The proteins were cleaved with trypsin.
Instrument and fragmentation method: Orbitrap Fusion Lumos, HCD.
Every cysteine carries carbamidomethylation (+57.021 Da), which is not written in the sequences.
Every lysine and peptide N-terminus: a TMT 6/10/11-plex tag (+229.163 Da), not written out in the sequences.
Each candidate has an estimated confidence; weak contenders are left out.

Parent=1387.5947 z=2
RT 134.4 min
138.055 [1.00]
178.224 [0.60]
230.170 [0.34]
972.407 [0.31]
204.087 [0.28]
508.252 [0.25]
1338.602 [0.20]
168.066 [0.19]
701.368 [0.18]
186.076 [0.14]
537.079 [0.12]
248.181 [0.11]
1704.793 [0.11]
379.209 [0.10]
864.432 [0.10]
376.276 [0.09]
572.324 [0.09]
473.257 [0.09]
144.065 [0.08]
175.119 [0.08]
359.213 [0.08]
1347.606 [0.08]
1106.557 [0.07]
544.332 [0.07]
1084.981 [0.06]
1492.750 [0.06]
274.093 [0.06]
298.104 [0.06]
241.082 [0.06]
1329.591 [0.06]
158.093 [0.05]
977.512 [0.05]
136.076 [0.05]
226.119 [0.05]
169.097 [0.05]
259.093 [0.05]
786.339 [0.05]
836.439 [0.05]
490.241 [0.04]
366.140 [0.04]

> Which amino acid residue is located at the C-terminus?
R, arginine.

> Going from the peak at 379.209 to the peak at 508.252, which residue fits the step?
Observed difference: 129.043. Matching residue: glutamate (E). Residue mass: 129.043.

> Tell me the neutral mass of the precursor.
Neutral mass = 2 × (m/z − 1.00728) = 2773.175 Da.

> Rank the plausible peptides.
1. ENVEYIEREES[Phospho]DGEYDEFGR | very likely

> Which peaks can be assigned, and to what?
136.076 imm(Y) | 158.093 y1-NH3 | 175.119 y1 | 230.170 cleaved tag | 359.213 b1 | 379.209 y3 | 473.257 b2 | 490.241 y4-H2O | 508.252 y4 | 544.332 a3 | 572.324 b3 | 701.368 b4 | 786.339 y6 | 836.439 a5 | 864.432 b5 | 972.407 y8 | 977.512 b6 | 1084.981 b16-H3PO4^2+ | 1106.557 b7 | 1338.602 parent-H3PO4^2+ | 1704.793 b12-H3PO4